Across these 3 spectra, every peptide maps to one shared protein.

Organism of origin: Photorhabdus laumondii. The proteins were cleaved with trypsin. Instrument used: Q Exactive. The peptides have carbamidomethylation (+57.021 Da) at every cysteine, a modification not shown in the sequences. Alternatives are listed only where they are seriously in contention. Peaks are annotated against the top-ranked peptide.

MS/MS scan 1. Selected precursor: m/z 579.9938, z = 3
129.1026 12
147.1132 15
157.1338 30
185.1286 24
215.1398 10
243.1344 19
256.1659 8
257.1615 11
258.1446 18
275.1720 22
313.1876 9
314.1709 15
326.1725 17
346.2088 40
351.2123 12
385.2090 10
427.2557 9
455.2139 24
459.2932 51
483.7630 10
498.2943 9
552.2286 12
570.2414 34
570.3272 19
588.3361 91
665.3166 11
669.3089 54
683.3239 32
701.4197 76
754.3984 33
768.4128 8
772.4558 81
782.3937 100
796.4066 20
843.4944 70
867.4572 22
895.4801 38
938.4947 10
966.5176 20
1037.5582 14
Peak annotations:
| m/z | ion |
|---|---|
| 782.3937 | b7 |
| 588.3361 | y5 |
| 772.4558 | y7 |
| 701.4197 | y6 |
| 843.4944 | y8 |
| 669.3089 | b6 |
| 459.2932 | y4 |
| 346.2088 | y3 |
| 895.4801 | b8 |
| 570.2414 | PLDED internal |
| 754.3984 | a7 |
| 683.3239 | PLDEDL internal |
| 157.1338 | LA-CO internal |
| 455.2139 | PLDE internal |
| 185.1286 | LA internal |
| 275.1720 | y2 |
| 966.5176 | b9 |
| 570.3272 | y5-H2O |
| 243.1344 | IE internal |
| 258.1446 | y2-NH3 |
| 326.1725 | PLD internal |
| 314.1709 | AIE internal |
| 147.1132 | y1 |
| 1037.5582 | b10 |
| 129.1026 | y1-H2O |
| 351.2123 | y6 2+ |
| 257.1615 | y2-H2O |
| 215.1398 | IE-CO internal |
| 385.2090 | AAIE internal |
| 427.2557 | AIEL internal |
| 313.1876 | LAQ internal |
| 256.1659 | LAA internal |
Possible sequences:
* VPLDEDLLAAIELAQK: 0.99

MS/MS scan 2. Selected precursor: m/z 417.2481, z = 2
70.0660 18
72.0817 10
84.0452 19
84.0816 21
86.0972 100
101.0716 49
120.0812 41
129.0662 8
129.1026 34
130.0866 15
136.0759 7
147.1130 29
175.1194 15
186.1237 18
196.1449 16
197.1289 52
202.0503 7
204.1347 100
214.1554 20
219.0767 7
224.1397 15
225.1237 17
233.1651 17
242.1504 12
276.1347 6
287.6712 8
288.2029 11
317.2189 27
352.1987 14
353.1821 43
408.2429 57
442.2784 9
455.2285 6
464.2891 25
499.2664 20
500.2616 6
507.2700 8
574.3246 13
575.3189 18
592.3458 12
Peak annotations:
| m/z | ion |
|---|---|
| 204.1347 | y2 |
| 86.0972 | immonium L/I |
| 408.2429 | precursor-H2O 2+ |
| 101.0716 | a1 |
| 353.1821 | b3-NH3 |
| 120.0812 | immonium F |
| 129.1026 | y1-H2O |
| 147.1130 | y1 |
| 317.2189 | y3 |
| 464.2891 | y4 |
| 84.0816 | immonium K-NH3 |
| 499.2664 | b4-H2O |
| 214.1554 | a2 |
| 84.0452 | immonium Q-NH3 |
| 575.3189 | y5-NH3 |
| 186.1237 | y2-H2O |
| 225.1237 | b2-NH3 |
| 130.0866 | y1-NH3 |
| 224.1397 | b2-H2O |
| 352.1987 | b3-H2O |
| 592.3458 | y5 |
| 242.1504 | b2 |
| 500.2616 | b4-H2O isotope |
| 276.1347 | QF internal |
Possible sequences:
* QLQFIGK: 0.99

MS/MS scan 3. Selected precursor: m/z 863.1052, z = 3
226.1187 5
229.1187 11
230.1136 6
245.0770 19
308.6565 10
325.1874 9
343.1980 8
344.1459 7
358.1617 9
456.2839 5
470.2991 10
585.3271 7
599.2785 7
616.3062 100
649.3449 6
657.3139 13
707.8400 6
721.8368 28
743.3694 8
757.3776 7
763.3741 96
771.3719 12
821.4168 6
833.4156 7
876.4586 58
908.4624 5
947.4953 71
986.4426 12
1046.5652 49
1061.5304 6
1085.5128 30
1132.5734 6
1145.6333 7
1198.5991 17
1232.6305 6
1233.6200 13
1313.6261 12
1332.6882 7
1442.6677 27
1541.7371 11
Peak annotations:
| m/z | ion |
|---|---|
| 616.3062 | y5 |
| 763.3741 | y6 |
| 947.4953 | y8 |
| 876.4586 | y7 |
| 1046.5652 | y9 |
| 1085.5128 | b10 |
| 721.8368 | b13 2+ |
| 1442.6677 | b13 |
| 245.0770 | DE internal |
| 1198.5991 | b11 |
| 657.3139 | b12 2+ |
| 986.4426 | b9 |
| 1313.6261 | b12 |
| 771.3719 | b14 2+ |
| 229.1187 | ID internal |
| 1541.7371 | b14 |
| 308.6565 | y5 2+ |
| 470.2991 | b4 |
| 358.1617 | IDE internal |
| 585.3271 | b5 |
| 1145.6333 | y10 |
| 599.2785 | y5-NH3 |
| 344.1459 | DEV internal |
| 230.1136 | QT internal |
| 226.1187 | b2-H2O |
Possible sequences:
* DKLIDGNDDVIDEVVALFPQTDR: 0.99

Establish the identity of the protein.
Dual-action ribosomal maturation protein DarP (darP, Q7N042).

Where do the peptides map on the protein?
VPLDEDLLAAIELAQK (54-69), QLQFIGK (78-84), DKLIDGNDDVIDEVVALFPQTDR (120-142).

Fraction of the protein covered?
Out of 179 residues, 46; that is 26%.